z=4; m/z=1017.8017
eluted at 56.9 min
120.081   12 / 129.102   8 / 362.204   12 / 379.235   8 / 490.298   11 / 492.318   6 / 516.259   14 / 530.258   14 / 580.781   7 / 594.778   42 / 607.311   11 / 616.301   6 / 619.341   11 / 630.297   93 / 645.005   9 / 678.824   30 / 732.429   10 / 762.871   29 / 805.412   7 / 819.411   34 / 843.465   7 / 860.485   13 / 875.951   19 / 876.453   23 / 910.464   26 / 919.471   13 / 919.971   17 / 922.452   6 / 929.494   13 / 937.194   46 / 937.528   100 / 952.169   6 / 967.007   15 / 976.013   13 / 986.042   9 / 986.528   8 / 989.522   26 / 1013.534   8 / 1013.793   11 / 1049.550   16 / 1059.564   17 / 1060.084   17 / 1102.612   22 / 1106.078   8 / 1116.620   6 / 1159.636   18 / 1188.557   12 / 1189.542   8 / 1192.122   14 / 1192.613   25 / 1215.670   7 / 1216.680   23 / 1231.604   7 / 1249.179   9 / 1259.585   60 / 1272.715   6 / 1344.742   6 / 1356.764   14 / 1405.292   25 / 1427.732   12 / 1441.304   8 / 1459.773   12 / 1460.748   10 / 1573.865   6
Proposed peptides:
#1 SGNEHRLGAHEAPPAIISIFLGDLLDEIIEQIEKGGTK: 0.90
Error: +11.0 ppm | Intensity explained: 85% | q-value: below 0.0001 | Protein match: Glutamine synthetase catalytic region (Amuc_1258, B2URJ8) | Species: Akkermansia muciniphila | Observed mass: 4067.178 Da
Annotation:
120.081   12 = F immonium / 129.102   8 = y1-H2O / 362.204   12 = y4 / 379.235   8 = int(PPAI) / 490.298   11 = y5 / 492.318   6 = int(PPAII) / 516.259   14 = n/a / 530.258   14 = b10 2+ / 580.781   7 = n/a / 594.778   42 = b11 2+ / 607.311   11 = n/a / 616.301   6 = n/a / 619.341   11 = y6 / 630.297   93 = b12 2+ / 645.005   9 = n/a / 678.824   30 = b13 2+ / 732.429   10 = y7 / 762.871   29 = b15 2+ / 805.412   7 = n/a / 819.411   34 = b16 2+ / 843.465   7 = y15 2+ / 860.485   13 = y8 / 875.951   19 = b17 2+ / 876.453   23 = b17 2+ isotope / 910.464   26 = b18-H2O 2+ / 919.471   13 = b18 2+ / 919.971   17 = b18 2+ isotope / 922.452   6 = b9 / 929.494   13 = y17 2+ / 937.194   46 = y26 3+ / 937.528   100 = y26 3+ isotope / 952.169   6 = n/a / 967.007   15 = b19-H2O 2+ / 976.013   13 = b19 2+ / 986.042   9 = y18 2+ / 986.528   8 = n/a / 989.522   26 = y9 / 1013.534   8 = prec-NH3 4+ / 1013.793   11 = prec-NH3 4+ isotope / 1049.550   16 = b20 2+ / 1059.564   17 = y19 2+ / 1060.084   17 = n/a / 1102.612   22 = y10 / 1106.078   8 = b21 2+ / 1116.620   6 = n/a / 1159.636   18 = y21 2+ / 1188.557   12 = b11 / 1189.542   8 = n/a / 1192.122   14 = b23 2+ / 1192.613   25 = b23 2+ isotope / 1215.670   7 = n/a / 1216.680   23 = n/a / 1231.604   7 = n/a / 1249.179   9 = n/a / 1259.585   60 = b12 / 1272.715   6 = y23 2+ / 1344.742   6 = y12 / 1356.764   14 = y25 2+ / 1405.292   25 = y26 2+ / 1427.732   12 = n/a / 1441.304   8 = n/a / 1459.773   12 = y13 / 1460.748   10 = n/a / 1573.865   6 = y29 2+

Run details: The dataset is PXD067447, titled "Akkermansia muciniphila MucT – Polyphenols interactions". Species: Akkermansia muciniphila ATCC BAA-835. Conditions of this sample: strain: MucT (ATCC BAA-835); material: cells; medium: basal medium; treatment: vehicle control; time: 12 h. Peptides were produced with trypsin as the protease. Note that the data were acquired on Orbitrap Exploris 480 with HCD fragmentation.